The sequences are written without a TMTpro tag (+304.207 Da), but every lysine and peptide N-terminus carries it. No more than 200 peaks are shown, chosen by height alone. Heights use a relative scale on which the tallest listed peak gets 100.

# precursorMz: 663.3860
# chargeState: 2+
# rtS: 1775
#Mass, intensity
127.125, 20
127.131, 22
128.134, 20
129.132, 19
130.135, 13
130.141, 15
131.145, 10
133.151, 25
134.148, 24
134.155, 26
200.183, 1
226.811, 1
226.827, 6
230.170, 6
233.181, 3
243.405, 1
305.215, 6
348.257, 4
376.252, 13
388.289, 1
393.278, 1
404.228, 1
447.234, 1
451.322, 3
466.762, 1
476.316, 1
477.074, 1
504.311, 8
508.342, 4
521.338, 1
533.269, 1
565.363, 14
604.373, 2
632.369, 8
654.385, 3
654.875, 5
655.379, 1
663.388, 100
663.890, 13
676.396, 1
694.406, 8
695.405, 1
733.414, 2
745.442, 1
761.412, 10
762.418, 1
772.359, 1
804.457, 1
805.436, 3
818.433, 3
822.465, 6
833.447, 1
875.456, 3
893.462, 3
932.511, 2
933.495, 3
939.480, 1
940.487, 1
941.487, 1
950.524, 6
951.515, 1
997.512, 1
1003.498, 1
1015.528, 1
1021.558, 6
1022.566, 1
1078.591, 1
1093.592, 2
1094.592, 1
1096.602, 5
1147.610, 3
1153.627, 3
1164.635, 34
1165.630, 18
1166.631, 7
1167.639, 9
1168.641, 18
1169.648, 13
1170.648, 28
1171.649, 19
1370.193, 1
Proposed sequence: AQQEGGK 99%
Elemental formula: C44[13C]14H98N12[15N]4O18
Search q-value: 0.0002
Order not fixed by the main ion series: none
Peak annotations: 127.13 -> reporter | 127.13 -> reporter | 128.13 -> reporter | 129.13 -> reporter | 130.14 -> reporter | 130.14 -> reporter | 131.15 -> reporter | 133.15 -> reporter | 134.15 -> reporter | 134.16 -> reporter | 305.22 -> cleaved tag | 348.26 -> a1 | 376.25 -> b1 | 451.32 -> y1 | 466.76 -> y6-H2O++ | 476.32 -> a2 | 504.31 -> b2 | 508.34 -> y2 | 565.36 -> y3 | 604.37 -> a3 | 632.37 -> b3 | 654.39 -> precursor-H2O++ | 654.88 -> precursor-NH3++ | 655.38 -> precursor-NH3++ M+1 | 663.39 -> precursor++ | 663.89 -> precursor++ M+1 | 676.40 -> y4-H2O | 694.41 -> y4 | 695.41 -> y4 M+1 | 733.41 -> a4 | 761.41 -> b4 | 762.42 -> b4 M+1 | 804.46 -> y5-H2O | 805.44 -> y5-NH3 | 818.43 -> b5 | 822.47 -> y5 | 875.46 -> b6 | 932.51 -> y6-H2O | 933.50 -> y6-NH3 | 950.52 -> y6

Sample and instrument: Protease used: trypsin. Run on Orbitrap Fusion Lumos.